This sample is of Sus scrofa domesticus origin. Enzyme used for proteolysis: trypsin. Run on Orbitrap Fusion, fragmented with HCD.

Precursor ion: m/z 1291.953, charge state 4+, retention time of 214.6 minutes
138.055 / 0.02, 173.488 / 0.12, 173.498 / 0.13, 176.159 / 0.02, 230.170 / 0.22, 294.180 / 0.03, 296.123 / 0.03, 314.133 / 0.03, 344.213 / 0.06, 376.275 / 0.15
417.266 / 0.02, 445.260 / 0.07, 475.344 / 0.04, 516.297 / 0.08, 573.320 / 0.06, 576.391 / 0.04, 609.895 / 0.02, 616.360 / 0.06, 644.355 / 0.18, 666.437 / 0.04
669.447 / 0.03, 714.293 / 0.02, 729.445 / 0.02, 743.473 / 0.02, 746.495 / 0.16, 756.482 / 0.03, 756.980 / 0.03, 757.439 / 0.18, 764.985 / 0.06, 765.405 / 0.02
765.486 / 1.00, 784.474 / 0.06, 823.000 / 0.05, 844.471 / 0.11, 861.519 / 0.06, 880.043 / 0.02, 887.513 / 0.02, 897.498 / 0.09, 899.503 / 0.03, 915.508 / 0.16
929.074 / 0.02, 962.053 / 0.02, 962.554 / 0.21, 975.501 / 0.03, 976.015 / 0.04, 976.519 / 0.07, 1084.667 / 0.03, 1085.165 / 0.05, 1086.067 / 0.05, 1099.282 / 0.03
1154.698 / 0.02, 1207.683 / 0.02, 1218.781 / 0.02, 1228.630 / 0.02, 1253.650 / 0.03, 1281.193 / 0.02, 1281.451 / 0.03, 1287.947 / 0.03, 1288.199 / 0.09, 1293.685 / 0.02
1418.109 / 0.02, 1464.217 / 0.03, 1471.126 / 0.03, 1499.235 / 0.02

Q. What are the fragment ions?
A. tag ion = 230.170 | PSE-H2O internal = 296.123 | PSE internal = 314.133 | b1 = 344.213 | y1 = 376.275 | a2 = 417.266 | b2 = 445.260 | y2 = 475.344 | b3 = 516.297 | b4 = 573.320 | y3 = 576.391 | y7++ = 609.895 | a5 = 616.360 | b5 = 644.355 | y8++ = 666.437 | PTIK[TMT6plex] internal = 669.447 | a6 = 729.445 | y5 = 746.495 | y10-H2O++ = 756.482 | y10-NH3++ = 756.980 | b6 = 757.439 | y10++ = 765.486 | PTIK[TMT6plex]D internal = 784.474 | y11++ = 823.000 | b7 = 844.471 | y6 = 861.519 | y20+++ = 887.513 | b8-H2O = 897.498 | b8 = 915.508 | y13++ = 929.074 | y16++ = 1084.667 | y16++ isotope = 1085.165 | y7 = 1218.781 | b11 = 1228.630 | b24++ = 1499.235

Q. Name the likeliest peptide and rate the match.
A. [TMT6plex]-NTAGAISAPSESTETIIC[Carbamidomethyl]K[TMT6plex]DEYEAPTIVLDPTIK[TMT6plex]DGLTVK[TMT6plex] - very strong

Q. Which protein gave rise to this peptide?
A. Titin (A0A480SN35), residues 15127 to 15166; it is shared, with other genes numbering 19.